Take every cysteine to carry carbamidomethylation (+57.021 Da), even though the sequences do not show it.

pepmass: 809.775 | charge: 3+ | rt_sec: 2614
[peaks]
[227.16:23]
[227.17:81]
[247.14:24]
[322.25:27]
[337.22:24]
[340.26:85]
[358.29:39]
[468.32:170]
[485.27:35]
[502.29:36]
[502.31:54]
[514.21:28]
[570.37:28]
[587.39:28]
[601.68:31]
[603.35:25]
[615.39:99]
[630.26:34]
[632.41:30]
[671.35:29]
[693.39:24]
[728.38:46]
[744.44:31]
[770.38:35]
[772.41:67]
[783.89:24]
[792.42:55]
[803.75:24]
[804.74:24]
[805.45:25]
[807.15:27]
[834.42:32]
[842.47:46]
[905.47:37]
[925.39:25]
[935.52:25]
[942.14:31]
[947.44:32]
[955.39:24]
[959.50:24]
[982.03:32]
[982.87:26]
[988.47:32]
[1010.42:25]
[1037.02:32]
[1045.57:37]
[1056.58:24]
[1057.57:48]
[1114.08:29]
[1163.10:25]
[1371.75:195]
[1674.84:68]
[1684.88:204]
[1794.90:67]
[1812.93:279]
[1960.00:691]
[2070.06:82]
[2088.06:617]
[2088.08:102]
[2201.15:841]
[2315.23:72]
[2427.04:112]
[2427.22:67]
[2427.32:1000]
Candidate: LLIQFQTPDERPTLTLLEGDK (prob. 90%)
Intensity explained: 74%; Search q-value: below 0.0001; From protein: DUF2199 domain-containing protein (CCNA_03290, A0A0H3CBZ4); Residues: 113-133; Organism: Caulobacter vibrioides; Measured neutral mass: 2426.303 Da
What each peak is:
- 1371.75: y12
- 792.42: y14(2+)
- 1684.88: y15
- 1812.93: y16
- 1960.00: y17
- 2088.06: y18
- 2201.15: y19
- 227.17: b2
- 340.26: b3
- 468.32: b4
- 615.39: b5
- 1056.58: b9
- 671.35: b11(2+)
- 783.89: y14-NH3(2+)
- 834.42: y15-NH3(2+)
- 1794.90: y16-H2O
- 2070.06: y18-H2O
- 322.25: b3-H2O
- 982.03: b17-NH3(2+)
- 587.39: a5
- 2427.32: parent

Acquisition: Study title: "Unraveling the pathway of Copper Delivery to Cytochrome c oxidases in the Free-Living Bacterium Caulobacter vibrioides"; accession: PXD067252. Taxonomy: Caulobacter vibrioides NA1000. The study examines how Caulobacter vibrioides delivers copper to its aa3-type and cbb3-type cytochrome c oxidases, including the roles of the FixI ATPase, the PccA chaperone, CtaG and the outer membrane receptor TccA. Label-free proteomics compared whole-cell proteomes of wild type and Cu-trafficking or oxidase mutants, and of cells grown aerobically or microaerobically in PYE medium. Sample details: strain: NA1000; material: whole cells. Digestion of the proteins employed trypsin. The data come from timsTOF Pro.